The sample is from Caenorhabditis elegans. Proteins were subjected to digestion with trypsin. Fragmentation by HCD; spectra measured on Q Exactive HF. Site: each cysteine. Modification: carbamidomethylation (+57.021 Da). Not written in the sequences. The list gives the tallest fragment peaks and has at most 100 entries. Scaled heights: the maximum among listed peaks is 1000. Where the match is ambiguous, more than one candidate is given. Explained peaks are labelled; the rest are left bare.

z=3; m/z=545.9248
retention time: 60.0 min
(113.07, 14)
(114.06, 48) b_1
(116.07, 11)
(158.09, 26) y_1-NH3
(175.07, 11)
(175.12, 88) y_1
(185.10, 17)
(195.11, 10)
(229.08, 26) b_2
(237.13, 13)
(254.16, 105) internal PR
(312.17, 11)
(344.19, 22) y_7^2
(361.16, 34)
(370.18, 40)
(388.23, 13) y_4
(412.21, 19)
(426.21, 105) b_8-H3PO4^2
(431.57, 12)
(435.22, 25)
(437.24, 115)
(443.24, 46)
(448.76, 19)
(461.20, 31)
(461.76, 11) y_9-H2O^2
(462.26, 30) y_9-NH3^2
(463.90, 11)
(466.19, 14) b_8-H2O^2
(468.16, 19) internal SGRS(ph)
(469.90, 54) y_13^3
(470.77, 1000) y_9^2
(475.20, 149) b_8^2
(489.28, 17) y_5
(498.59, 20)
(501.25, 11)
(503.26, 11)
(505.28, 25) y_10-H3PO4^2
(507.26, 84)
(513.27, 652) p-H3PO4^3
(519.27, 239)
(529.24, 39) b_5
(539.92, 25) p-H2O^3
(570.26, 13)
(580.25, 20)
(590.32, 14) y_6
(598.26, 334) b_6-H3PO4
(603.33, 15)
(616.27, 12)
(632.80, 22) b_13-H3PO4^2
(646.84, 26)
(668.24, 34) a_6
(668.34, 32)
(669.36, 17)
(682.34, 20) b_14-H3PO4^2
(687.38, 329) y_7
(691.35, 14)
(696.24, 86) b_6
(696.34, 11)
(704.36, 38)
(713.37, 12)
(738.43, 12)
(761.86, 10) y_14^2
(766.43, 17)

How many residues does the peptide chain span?
The peptide is 15 residues long.

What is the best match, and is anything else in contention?
(ac)-ADSGRS(ph)PRPTTGGVR, probability 99%